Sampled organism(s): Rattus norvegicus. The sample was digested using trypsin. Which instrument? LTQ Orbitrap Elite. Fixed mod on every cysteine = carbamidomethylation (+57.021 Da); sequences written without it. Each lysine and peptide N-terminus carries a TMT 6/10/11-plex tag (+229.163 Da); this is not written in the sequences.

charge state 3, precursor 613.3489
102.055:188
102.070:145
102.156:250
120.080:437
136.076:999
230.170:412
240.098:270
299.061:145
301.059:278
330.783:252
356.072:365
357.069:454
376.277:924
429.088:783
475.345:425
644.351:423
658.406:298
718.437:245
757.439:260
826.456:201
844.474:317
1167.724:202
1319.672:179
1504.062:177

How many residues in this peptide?
Length: 12 residues.

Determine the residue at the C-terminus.
K, lysine.

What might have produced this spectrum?
VEDALSYLDQVK
Reliability: confident, 99%
Other contenders: none

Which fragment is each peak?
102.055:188 [E immonium]
102.070:145 [?]
102.156:250 [?]
120.080:437 [?]
136.076:999 [Y immonium]
230.170:412 [tag ion]
240.098:270 [?]
299.061:145 [?]
301.059:278 [?]
330.783:252 [?]
356.072:365 [?]
357.069:454 [?]
376.277:924 [y1]
429.088:783 [?]
475.345:425 [y2]
644.351:423 [b4]
658.406:298 [?]
718.437:245 [y4]
757.439:260 [b5]
826.456:201 [b6-H2O]
844.474:317 [b6]
1167.724:202 [?]
1319.672:179 [?]
1504.062:177 [?]